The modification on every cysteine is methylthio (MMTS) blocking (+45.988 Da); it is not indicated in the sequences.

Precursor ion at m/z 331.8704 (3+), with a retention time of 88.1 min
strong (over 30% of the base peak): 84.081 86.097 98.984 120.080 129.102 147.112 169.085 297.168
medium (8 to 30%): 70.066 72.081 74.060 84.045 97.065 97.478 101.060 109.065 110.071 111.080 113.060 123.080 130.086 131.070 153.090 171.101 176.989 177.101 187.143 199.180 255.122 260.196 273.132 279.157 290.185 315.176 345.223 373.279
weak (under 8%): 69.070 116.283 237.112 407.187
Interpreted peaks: 147.11 y1 | 74.06 y1++ | 260.20 y2 | 373.28 y3 | 187.14 y3++ | 407.19 b3 | 129.10 y1-H2O | 130.09 y1-NH3 | 84.08 imm. K-NH3 | 86.10 imm. L/I
Assignment: KYDLTLLK (fairly confident)
Elemental formula: C47H80N10O13; Theoretical neutral mass: 992.5906 Da; Precursor error: -1.3 ppm; Explained intensity: 36%; Cleavages seen: 4 of 7; Protein: Mitotic spindle checkpoint component MAD2 (MAD2, P40958); Species: Saccharomyces cerevisiae; Measured neutral mass: 992.589 Da; Order not fixed by the main ion series: K1-D3, L4-T5

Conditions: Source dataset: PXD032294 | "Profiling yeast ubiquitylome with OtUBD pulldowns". The sample was obtained from Saccharomyces cerevisiae. Recorded for this sample: material: whole cell lysate, affinity pulldown eluate; medium: YPD; time: mid-exponential phase. Protease for the digest: trypsin. Data acquired on Q Exactive.